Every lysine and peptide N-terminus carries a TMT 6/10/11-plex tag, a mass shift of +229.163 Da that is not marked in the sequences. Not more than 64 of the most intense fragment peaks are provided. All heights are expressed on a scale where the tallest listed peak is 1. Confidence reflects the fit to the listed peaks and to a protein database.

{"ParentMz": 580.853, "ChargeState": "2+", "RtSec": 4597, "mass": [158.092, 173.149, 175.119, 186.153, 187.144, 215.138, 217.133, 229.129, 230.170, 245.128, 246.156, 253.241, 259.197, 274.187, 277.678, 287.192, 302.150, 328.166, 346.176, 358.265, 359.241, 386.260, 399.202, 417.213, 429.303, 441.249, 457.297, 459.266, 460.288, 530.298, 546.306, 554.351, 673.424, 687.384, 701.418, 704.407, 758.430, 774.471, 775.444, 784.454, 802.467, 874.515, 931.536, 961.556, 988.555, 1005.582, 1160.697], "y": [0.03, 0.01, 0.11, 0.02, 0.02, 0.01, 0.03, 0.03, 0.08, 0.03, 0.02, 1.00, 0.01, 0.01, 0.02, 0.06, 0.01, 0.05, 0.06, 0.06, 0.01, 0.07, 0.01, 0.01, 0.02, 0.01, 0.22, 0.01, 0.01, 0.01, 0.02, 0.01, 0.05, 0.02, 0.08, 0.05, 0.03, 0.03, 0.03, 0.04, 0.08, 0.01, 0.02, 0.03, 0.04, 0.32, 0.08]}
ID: GVAPFTIAR
Confidence: 0.99
PTMs: only the fixed ones | Molecular formula: C51[13C]4H90N13[15N]O13 | Matched intensity: 45% | Bond coverage: 8 of 8 | Protein's organism: Homo sapiens | Cleavage: one end was not made by the enzyme | Order not shown by the fragments: none
Identified fragments: y1 at 175.119; y2 at 246.156; y3 at 359.241; y4 at 460.288; y6 at 704.407; y7 at 775.444; y8 at 874.515; b1 at 287.192; b2 at 386.260; b3 at 457.297; b4 at 554.351; b5 at 701.418; b6 at 802.467; y1-NH3 at 158.092; y2-NH3 at 229.129; y6-NH3 at 687.384; b6-H2O at 784.454; a1 at 259.197; a2 at 358.265; a3 at 429.303; a5 at 673.424; a6 at 774.471; precursor at 1160.697; internal PFT-H2O at 328.166; internal PFT at 346.176; internal APFT at 417.213; internal PFTIA at 530.298; cleaved tag at 230.170

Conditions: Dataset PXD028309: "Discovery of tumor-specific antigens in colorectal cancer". Material from Homo sapiens was analysed. Protein digestion was performed with trypsin. Recorded on Orbitrap Exploris 480.